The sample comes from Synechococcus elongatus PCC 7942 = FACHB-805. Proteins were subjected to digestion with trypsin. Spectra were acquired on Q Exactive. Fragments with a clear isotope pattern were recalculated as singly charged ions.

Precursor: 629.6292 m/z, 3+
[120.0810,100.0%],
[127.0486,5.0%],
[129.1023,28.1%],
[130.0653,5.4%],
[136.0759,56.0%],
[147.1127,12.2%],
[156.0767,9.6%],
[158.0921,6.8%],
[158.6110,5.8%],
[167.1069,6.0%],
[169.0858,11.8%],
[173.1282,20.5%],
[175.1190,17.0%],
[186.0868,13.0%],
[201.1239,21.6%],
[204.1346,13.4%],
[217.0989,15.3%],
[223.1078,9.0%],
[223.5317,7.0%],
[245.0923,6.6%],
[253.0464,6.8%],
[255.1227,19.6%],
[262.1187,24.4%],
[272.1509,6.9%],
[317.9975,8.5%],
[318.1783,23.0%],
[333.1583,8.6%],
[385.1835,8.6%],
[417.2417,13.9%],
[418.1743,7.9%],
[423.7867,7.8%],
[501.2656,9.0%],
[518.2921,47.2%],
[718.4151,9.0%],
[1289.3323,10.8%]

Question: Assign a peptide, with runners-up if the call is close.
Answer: FNADISYDENSITVNGK
Confidence in the match: 0.99

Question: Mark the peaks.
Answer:
immonium F: 120.0810
y1-H2O: 129.1023
immonium Y: 136.0759
y1: 147.1127
int. NA-CO: 158.0921
int. IS-CO: 173.1282
int. NA: 186.0868
int. IS: 201.1239
y2: 204.1346
b2-NH3: 245.0923
b2: 262.1187
y3: 318.1783
b3: 333.1583
y4: 417.2417
y5-NH3: 501.2656
y5: 518.2921
y7: 718.4151

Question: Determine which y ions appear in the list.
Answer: y1, y2, y3, y4, y5 and y7.

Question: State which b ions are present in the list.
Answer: b2 and b3.